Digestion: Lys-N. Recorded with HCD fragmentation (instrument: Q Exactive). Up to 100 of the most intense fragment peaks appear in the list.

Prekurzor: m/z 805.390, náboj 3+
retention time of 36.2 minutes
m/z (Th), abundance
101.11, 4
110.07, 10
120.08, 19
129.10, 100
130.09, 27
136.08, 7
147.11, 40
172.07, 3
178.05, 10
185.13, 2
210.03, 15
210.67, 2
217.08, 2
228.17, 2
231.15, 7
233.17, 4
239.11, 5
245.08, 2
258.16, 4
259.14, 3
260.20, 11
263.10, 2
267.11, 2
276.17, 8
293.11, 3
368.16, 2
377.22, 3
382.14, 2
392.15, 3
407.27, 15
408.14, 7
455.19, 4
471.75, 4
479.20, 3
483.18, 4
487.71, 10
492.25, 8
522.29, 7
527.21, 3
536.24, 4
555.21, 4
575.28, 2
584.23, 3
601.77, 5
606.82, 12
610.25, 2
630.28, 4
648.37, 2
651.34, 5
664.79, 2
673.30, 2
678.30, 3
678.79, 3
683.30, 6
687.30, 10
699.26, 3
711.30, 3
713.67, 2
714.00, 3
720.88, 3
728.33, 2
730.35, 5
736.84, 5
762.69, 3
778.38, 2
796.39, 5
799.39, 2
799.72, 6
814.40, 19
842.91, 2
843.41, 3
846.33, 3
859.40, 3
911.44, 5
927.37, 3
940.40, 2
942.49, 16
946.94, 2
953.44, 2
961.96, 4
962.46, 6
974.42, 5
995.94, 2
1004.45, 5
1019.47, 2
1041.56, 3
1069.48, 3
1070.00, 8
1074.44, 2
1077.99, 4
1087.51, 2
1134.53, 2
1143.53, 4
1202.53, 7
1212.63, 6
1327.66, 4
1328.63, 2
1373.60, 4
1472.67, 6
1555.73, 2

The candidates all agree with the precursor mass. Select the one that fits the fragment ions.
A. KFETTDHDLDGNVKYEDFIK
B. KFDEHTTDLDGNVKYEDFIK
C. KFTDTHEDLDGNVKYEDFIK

Best fit: C

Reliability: 99%
Peak identities: y1 +K (147.11) | y2 +I (260.20) | y3 +F (407.27) | y4 +D (522.29) | y5 +E (651.34) | y6 +Y (814.40) | y7 +K (942.49) | y7^2 (471.75) | y8 +V (1041.56) | y10 +GN (1212.63) | y10^2 (606.82) | y11 +D (1327.66) | y12^2 +L (720.88) | y13^2 +D (778.38) | y14^2 +E (842.91) | y15^2 +H (911.44) | y16^2 +T (961.96) | y17^2 +D (1019.47) | y18^2 +T (1070.00) | y18^3 (713.67) | y19^2 +F (1143.53) | y19^3 (762.69) | b2 +KF (276.17) | b3 +T (377.22) | b4 +D (492.25) | b6 +TH (730.35) | b7 +E (859.40) | b8 +D (974.42) | b8^2 (487.71) | b9 +L (1087.51) | b10 +D (1202.53) | b10^2 (601.77) | b11^2 +G (630.28) | b12 +N (1373.60) | b12^2 (687.30) | b13 +V (1472.67) | b13^2 (736.84) | b16^2 +KYE (946.94) | b17^2 +D (1004.45) | b18^2 +F (1077.99) | b19^2 +I (1134.53) | y1-H2O (129.10) | y1-NH3 (130.09) | y6-H2O (796.39) | y16-NH3^2 (953.44) | b2-H2O (258.16) | b2-NH3 (259.14) | b5-H2O (575.28) | b8-NH3^2 (479.20) | b12-H2O^2 (678.30) | b12-NH3^2 (678.79) | b13-NH3^2 (728.33) | b17-NH3^2 (995.94) | a1 (101.11) | parent-H2O^3 (799.39) | parent-NH3^3 (799.72) | internal GN (172.07) | internal TD (217.08) | internal VK (228.17) | internal TH (239.11) | internal ED (245.08) | internal DF (263.10) | internal HE (267.11) | internal YE (293.11) | internal THE (368.16) | internal HED (382.14) | internal EDF (392.15) | internal YED (408.14) | internal TDTH (455.19) | internal DTHE (483.18) | internal KYED (536.24) | internal YEDF (555.21) | immonium H (110.07) | immonium F (120.08) | immonium Y (136.08) | y18^3 isotope (714.00) | y14^2 isotope (843.41) | y16^2 isotope (962.46)